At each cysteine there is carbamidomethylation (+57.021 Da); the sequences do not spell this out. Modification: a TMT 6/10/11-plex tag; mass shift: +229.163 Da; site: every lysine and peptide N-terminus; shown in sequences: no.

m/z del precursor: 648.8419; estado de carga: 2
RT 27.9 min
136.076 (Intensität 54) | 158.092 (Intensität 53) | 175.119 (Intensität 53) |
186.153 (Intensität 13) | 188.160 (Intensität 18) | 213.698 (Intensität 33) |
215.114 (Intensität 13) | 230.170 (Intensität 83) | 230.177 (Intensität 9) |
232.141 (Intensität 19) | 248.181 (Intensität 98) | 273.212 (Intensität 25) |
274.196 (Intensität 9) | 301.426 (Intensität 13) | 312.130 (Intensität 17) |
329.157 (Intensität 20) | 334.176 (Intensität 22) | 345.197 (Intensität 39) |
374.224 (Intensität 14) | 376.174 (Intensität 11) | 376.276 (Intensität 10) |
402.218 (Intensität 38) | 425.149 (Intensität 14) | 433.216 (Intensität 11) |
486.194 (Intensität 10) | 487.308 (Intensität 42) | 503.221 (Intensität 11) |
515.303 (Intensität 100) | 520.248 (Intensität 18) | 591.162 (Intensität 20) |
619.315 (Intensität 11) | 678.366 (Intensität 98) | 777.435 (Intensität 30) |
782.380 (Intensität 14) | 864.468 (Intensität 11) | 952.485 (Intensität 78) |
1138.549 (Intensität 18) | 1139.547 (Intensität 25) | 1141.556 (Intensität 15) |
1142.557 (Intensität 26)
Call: DGLYVSSNGR
P(correct): 99%
PTMs: only the fixed ones | Precursor error: +1.5 ppm | Cleavages seen: 8 of 9 | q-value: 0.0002 | Precursor neutral mass: 1295.669 Da
Identified fragments:
imm. Y 136.076
y1-NH3 158.092
y1 175.119
y2-NH3 215.114
cleaved tag 230.170
y2 232.141
y3-NH3 329.157
int(GLY) 334.176
b1 345.197
a2 374.224
b2 402.218
y4 433.216
a3 487.308
y5-NH3 503.221
b3 515.303
y5 520.248
y6 619.315
b4 678.366
b5 777.435
y7 782.380
b6 864.468
y9 952.485

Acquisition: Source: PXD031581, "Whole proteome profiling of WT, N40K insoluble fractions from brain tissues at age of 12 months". The origin of the sample is Mus musculus. Experimental condition: run type: fraction series; material: hippocampus; time: 12 months of age; extract: RIPA-insoluble fraction (8 M urea, 2% SDS); tmt mix: wild type and N40K transgenic; fraction: 35. The proteins were cleaved with trypsin. Instrument: Q Exactive HF (fragmentation by HCD).